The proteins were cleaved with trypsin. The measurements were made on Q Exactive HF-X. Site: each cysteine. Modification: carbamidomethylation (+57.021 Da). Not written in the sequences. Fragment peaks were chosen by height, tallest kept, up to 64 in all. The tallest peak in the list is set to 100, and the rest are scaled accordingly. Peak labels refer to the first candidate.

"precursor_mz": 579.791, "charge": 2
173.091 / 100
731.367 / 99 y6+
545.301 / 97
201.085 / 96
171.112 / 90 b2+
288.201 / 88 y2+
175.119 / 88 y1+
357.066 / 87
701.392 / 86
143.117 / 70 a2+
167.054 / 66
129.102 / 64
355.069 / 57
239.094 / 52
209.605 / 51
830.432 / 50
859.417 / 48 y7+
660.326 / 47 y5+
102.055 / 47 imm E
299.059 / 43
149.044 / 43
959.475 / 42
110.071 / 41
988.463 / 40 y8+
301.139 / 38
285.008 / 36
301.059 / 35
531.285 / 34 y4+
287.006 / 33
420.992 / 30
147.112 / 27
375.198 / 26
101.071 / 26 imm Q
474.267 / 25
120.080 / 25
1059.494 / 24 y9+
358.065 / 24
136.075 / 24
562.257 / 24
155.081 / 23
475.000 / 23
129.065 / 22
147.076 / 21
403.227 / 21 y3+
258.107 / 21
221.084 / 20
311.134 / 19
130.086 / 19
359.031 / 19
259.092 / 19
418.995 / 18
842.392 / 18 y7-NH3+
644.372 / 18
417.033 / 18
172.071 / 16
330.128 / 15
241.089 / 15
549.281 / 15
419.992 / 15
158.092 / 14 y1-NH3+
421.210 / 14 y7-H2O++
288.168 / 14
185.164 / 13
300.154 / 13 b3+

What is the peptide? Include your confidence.
VAEQAEQDLR - high

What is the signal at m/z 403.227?
The peak at m/z 403.227 is the ion y3+, which here means the last 3 residues (DLR), charge 1+.

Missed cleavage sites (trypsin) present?
No missed sites.

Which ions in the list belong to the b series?
b2 and b3.